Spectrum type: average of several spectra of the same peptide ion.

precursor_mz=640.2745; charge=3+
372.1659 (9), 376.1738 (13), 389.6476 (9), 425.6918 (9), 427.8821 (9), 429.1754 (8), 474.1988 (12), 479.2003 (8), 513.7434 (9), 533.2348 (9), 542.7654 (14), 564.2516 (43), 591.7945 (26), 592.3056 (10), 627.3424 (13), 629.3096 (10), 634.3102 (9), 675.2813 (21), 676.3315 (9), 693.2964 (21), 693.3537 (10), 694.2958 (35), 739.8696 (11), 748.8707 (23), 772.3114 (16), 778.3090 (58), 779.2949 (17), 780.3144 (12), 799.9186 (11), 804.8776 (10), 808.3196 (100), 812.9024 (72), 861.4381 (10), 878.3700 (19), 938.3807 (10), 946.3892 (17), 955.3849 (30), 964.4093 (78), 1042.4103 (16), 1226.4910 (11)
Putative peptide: SFHGYADVSFDETSDGGK (confidence 99%)
PTMs: none; Molecular formula: C83H115N21O32; Intensity explained: 55%; Cleavages seen: 9 of 17
Identified fragments: y4 = 376.1738 | y6 = 564.2516 | y7 = 693.2964 | y8 = 808.3196 | y9 = 955.3849 | y10 = 1042.4103 | b3 = 372.1659 | b4 = 429.1754 | b7 = 778.3090 | b7(2+) = 389.6476 | b9 = 964.4093 | b11 = 1226.4910 | b14(2+) = 772.3114 | y7-H2O = 675.2813 | y9-NH3 = 938.3807 | b9-H2O = 946.3892

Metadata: The sample derives from Zea mays. Method used for fragmentation: CID.